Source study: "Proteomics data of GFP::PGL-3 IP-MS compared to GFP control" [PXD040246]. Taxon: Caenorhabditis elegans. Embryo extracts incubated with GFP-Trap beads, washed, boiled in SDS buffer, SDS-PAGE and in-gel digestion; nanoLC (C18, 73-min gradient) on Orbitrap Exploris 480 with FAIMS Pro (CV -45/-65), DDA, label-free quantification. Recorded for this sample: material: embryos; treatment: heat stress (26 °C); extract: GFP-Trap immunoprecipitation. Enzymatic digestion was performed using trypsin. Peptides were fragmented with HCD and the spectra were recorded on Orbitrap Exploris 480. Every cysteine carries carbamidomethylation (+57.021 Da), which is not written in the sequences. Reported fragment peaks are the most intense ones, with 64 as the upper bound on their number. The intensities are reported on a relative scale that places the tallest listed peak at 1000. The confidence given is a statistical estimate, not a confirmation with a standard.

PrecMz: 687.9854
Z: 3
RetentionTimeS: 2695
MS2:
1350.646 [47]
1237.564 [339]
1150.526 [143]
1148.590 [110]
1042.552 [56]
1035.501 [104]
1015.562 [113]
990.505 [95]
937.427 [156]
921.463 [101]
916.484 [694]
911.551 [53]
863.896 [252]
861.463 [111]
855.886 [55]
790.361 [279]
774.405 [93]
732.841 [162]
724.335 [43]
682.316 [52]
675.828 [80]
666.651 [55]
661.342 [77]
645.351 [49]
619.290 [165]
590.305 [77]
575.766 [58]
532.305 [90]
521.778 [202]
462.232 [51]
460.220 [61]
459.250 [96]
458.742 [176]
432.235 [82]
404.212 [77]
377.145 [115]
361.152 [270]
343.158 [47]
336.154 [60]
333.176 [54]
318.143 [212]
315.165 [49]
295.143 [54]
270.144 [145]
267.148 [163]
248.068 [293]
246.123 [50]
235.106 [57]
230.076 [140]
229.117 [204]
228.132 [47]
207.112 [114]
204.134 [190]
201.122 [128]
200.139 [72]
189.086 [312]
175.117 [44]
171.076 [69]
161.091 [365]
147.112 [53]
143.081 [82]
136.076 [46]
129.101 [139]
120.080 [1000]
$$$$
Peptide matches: {"TSFFDNISCESLEKAEGK": "confident"}
Calculated monoisotopic mass: 2060.9361 Da | Error: -0.8 ppm | Explained intensity: 68% | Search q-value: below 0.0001 | From protein: Protein LSM14 homolog car-1 (car-1, Q9XW17) | Species: Caenorhabditis elegans | Observed mass: 2060.934 Da | Stretches of unproven order: T1-S2, S11-L12
Annotation: 120.08 (immonium F) | 161.09 (a2) | 1237.56 (y11) | 189.09 (b2) | 248.07 (int. SC) | 790.36 (y14++) | 361.15 (int. ISC) | 863.90 (y15++) | 318.14 (b3-H2O) | 204.13 (y2) | 619.29 (y11++) | 267.15 (int. FF-CO) | 732.84 (y13++) | 937.43 (y16++) | 1150.53 (y10) | 230.08 (int. DN) | 129.10 (y1-H2O) | 201.12 (int. IS) | 377.15 (int. FDN) | 207.11 (int. SF-CO) | 861.46 (y8) | 990.51 (y9) | 532.31 (y5) | 675.83 (y12++) | 661.34 (y6) | 404.21 (y4) | 200.14 (int. KA) | 171.08 (b2-H2O) | 336.15 (b3) | 575.77 (y10++) | 235.11 (int. SF) | 333.18 (y3) | 295.14 (int. FF) | 147.11 (y1) | 315.17 (y3-H2O) | 1350.65 (y12) | 343.16 (int. DNI) | 228.13 (int. NI) | 724.34 (y13-NH3++)